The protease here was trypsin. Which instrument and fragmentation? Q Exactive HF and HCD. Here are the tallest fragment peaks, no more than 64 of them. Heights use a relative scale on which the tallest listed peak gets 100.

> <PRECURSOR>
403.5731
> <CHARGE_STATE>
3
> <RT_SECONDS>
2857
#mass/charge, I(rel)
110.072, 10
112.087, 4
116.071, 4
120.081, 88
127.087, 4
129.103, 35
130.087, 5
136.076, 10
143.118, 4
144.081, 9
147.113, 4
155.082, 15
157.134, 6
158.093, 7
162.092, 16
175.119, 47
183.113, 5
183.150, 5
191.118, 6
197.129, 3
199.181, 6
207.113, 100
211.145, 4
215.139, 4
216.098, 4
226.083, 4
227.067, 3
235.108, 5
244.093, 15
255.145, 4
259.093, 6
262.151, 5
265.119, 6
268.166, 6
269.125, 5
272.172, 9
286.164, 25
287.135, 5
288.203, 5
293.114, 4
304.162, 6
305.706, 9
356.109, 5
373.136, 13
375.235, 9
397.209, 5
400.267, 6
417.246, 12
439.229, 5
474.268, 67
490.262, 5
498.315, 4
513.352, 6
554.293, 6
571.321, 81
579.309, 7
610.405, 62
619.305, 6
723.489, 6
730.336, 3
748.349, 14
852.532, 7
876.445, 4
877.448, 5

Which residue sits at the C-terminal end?
Arginine, symbol R.

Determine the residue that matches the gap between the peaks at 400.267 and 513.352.
A difference of 113.085 is observed; it matches leucine or isoleucine (L/I), residue mass 113.084.

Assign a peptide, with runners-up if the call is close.
  INEEIPLKPR	confident, 99%

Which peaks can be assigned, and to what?
610.405	y5
175.119	y1
272.172	y2
305.706	y5++
158.093	y1-NH3
852.532	y7
513.352	y4
400.267	y3
723.489	y6
112.087	imm(R-NH3)
255.145	y2-NH3

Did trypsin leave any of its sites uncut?
Missed cleavages: none.

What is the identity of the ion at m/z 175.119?
Peak m/z 175.119 -> y1: the last residue (R), charge 1+.

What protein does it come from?
MFLJ00088 protein (Ganc, Q5DU67), residues 77 to 86.